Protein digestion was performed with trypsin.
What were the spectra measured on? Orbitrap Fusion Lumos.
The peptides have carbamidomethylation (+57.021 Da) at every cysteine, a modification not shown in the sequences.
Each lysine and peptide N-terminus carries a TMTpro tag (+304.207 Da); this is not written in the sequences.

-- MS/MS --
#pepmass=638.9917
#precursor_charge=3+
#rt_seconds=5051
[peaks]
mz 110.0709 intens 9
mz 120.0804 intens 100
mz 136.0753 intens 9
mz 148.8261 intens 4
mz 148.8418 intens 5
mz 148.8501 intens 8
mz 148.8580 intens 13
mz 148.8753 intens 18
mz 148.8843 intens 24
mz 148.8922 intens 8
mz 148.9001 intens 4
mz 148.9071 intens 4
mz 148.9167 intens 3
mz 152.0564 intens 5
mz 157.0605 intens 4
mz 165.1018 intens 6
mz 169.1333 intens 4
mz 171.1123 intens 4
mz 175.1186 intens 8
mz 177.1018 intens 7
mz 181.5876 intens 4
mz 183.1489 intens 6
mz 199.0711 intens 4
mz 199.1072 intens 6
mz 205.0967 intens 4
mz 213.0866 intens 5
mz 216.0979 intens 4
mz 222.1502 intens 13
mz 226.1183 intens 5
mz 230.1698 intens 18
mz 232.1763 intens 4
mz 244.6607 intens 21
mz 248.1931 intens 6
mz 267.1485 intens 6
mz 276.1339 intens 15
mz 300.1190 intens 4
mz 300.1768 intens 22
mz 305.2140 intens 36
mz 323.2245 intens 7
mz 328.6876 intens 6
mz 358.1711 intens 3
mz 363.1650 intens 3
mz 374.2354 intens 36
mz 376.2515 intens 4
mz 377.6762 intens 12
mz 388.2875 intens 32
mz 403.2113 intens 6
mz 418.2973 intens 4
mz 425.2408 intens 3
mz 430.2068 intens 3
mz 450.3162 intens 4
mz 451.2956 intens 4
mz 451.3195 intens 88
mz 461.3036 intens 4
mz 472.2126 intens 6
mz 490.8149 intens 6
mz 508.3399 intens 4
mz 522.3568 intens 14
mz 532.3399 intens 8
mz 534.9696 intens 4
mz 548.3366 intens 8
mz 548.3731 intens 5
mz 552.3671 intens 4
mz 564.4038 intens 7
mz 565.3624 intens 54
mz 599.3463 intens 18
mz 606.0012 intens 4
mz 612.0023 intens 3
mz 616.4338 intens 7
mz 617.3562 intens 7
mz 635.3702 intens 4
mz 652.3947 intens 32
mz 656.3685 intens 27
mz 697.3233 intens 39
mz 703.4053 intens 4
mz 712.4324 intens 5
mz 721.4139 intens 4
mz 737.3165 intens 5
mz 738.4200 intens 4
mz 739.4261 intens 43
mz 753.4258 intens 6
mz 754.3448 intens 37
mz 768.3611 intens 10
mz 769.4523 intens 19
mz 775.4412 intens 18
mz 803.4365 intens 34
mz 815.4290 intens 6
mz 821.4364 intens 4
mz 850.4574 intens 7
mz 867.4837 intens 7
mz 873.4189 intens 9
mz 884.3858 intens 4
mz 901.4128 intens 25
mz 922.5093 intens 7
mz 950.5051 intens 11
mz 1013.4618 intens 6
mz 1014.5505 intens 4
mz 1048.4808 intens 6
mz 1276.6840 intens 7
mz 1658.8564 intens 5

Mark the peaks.
451.3195 (y1); 565.3624 (y2); 652.3947 (y3); 739.4261 (y4); 867.4837 (y5); 1014.5505 (y6); 472.2126 (b1); 697.3233 (b3); 754.3448 (b4); 901.4128 (b5); 1048.4808 (b6); 548.3366 (y2-NH3); 635.3702 (y3-NH3); 721.4139 (y4-H2O); 850.4574 (y5-NH3); 425.2408 (y5-H2O++); 599.3463 (b3-H3PO4); 656.3685 (b4-H3PO4); 737.3165 (b4-NH3); 803.4365 (b5-H3PO4); 884.3858 (b5-NH3); 950.5051 (b6-H3PO4); 873.4189 (a5); 177.1018 (int(GF-CO)); 205.0967 (int(GF)); 216.0979 (int(QS)); 226.1183 (int(PQ)); 276.1339 (int(FQ)); 363.1650 (int(FQS)); 430.2068 (int(PQGF)); 120.0804 (imm. F); 305.2140 (whole tag)

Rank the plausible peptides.
S[Phospho]PQGFFQSSNK, 99%

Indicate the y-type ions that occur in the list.
y1, y2, y3, y4, y5 and y6.

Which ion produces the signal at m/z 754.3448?
The ion observed at m/z 754.3448 is b4. It represents the first 4 residues (SPQG), charge 1+.

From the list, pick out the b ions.
b1, b3, b4, b5 and b6.